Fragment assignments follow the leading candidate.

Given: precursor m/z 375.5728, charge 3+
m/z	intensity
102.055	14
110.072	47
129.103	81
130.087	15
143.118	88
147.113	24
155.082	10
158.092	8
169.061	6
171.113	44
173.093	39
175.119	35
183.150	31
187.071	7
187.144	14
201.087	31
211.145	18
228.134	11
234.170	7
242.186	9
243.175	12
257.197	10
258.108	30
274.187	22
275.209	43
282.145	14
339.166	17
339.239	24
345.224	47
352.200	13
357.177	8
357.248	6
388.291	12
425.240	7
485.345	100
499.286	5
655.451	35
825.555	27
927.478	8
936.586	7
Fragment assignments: 147.11 [y1] | 275.21 [y2] | 388.29 [y3] | 485.35 [y4] | 243.18 [y4²⁺] | 655.45 [y6] | 825.56 [y8] | 171.11 [b2] | 357.18 [b4] | 129.10 [y1-H2O] | 130.09 [y1-NH3] | 257.20 [y2-H2O] | 936.59 [y9-H2O] | 282.15 [b3-H2O] | 339.17 [b4-H2O] | 143.12 [a2] | 169.06 [int EG-H2O] | 173.09 [int AE-CO] | 183.15 [int LP-CO] | 187.07 [int EG] | 201.09 [int AE] | 211.15 [int LP] | 228.13 [int GLG] | 242.19 [int IK] | 258.11 [int AEG] | 339.24 [int PIK] | 102.06 [imm. E]
Suggested sequence: VAEGLGLPIKK - high
Modified residues: none; Formula: C52H93N13O14; Calculated mass: 1123.6965 Da; Backbone bonds with an ion: 8 of 10; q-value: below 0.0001; Measured neutral mass: 1123.697 Da; Residues whose order the peaks leave open: V1-A2, G6-L7

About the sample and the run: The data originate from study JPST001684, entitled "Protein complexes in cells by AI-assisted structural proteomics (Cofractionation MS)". Material from Bacillus subtilis subsp. subtilis str. 168 was analysed. The sample: strain: 168. Protease used: trypsin. The mass spectrometer was Q Exactive.